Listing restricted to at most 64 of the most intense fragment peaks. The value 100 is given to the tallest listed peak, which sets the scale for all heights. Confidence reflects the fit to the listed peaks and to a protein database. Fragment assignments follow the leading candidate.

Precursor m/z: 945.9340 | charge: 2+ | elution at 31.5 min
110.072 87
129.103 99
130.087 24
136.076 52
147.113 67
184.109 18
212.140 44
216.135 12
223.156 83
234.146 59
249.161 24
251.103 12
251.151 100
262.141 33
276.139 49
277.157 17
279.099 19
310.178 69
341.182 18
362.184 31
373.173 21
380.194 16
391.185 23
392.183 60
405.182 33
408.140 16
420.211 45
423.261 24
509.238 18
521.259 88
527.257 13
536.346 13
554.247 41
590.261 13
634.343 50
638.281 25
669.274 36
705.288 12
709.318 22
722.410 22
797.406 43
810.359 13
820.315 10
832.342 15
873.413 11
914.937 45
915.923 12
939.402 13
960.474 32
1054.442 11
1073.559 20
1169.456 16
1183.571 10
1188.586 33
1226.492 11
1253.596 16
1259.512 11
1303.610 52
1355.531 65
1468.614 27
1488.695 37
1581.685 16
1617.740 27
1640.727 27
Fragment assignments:
y1 147.113
y2 310.178
y3 423.261
y4 536.346
y6 722.410
y11 1253.596
y14 1640.727
b2 251.151
b3 380.194
b4 509.238
b5 638.281
b6 709.318
b7 810.359
b8 939.402
b9 1054.442
b10 1169.456
b11 1226.492
b12 1355.531
b13 1468.614
b14 1581.685
y1-H2O 129.103
y1-NH3 130.087
b3-H2O 362.184
a2 223.156
internal-IY-CO 249.161
internal-IY 277.157
H immonium 110.072
Y immonium 136.076
Suggested sequence: HLEEEATEDDGEIIYK (0.99)
Modified residues: none
Monoisotopic mass: 1889.8531 Da
Precursor error: +0.2 ppm
Explained intensity: 48%
Backbone bonds with an ion: 14 of 15
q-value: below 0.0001

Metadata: Enzyme: trypsin. Frag. method: HCD.